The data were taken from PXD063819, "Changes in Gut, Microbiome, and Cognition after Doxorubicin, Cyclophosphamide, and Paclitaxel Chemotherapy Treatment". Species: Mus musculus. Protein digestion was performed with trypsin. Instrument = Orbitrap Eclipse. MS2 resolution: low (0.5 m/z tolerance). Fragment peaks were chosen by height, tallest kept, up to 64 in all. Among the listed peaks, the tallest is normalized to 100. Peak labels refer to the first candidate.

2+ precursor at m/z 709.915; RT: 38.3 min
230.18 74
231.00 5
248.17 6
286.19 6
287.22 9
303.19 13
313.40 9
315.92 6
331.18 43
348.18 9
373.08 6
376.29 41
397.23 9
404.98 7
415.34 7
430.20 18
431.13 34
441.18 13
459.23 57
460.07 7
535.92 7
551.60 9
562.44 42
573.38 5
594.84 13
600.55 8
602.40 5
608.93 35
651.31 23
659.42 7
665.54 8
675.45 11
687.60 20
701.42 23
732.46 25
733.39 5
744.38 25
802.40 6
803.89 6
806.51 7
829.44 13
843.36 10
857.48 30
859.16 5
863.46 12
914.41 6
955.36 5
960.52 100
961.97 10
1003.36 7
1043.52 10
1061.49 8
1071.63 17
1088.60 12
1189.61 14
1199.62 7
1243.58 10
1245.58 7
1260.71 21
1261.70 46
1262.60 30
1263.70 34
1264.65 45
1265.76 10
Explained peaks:
  376.29 y1 +K[TMT6plex]
  562.44 y2 +W
  675.45 y3 +L
  732.46 y4 +G
  863.46 y5 +M
  960.52 y6 +P
  1088.60 y7 +Q
  331.18 b1 +[TMT6plex]-T
  459.23 b2 +Q
  744.38 b5 +PMG
  857.48 b6 +L
  1043.52 b7 +W
  1071.63 y7-17
  441.18 b2-18
  303.19 a1
  659.42 a4
  829.44 a6
  460.07 b2 M+1
  733.39 y4 M+1
Plausible peptides:
1. [TMT6plex]-TQPMGLWK[TMT6plex] (0.99)
PTMs: a TMT 6/10/11-plex tag on the N-terminus and a TMT 6/10/11-plex tag on K8 | Elemental formula: C60[13C]8H109N13[15N]2O15S | Calculated monoisotopic mass: 1417.8157 Da | Bond coverage: 7 of 7 | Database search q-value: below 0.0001 | Source protein: Alpha-methylacyl-CoA racemase (Amacr, O09174) | Protein's organism: Mus musculus | Observed mass: 1417.815 Da